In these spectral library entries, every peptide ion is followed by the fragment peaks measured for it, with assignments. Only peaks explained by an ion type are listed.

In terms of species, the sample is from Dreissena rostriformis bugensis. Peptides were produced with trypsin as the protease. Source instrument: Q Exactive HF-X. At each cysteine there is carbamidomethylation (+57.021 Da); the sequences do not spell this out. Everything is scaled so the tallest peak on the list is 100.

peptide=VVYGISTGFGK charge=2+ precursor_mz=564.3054
mass=120.081;height=19(Imm-F)  mass=129.102;height=25(y1-18)  mass=130.086;height=6(y1-17)  mass=136.076;height=56(Imm-Y)
mass=143.118;height=8(int(GI-28))  mass=147.113;height=13(y1)  mass=171.113;height=11(int(GI))  mass=171.149;height=100(a2)
mass=173.129;height=17(int(IS-28))  mass=183.113;height=3(int(IS-18))  mass=186.124;height=7(y2-18)  mass=199.144;height=36(b2)
mass=201.124;height=12(int(IS))  mass=204.134;height=15(y2)  mass=221.092;height=7(int(YG))  mass=235.143;height=6(int(VY-28))
mass=240.135;height=6(int(GIS-18))  mass=258.145;height=7(int(GIS))  mass=263.139;height=3(int(VY))  mass=320.163;height=3(int(VYG))
mass=334.178;height=3(y3-17)  mass=351.202;height=11(y3)  mass=408.225;height=18(y4)  mass=419.229;height=3(b4)
mass=491.260;height=3(y5-18)  mass=509.272;height=16(y5)  mass=596.304;height=38(y6)  mass=709.388;height=11(y7)
mass=748.398;height=4(y8-18)  mass=766.409;height=35(y8)  mass=929.473;height=55(y9)  mass=1028.539;height=4(y10)
Assignment confidence: high, 99%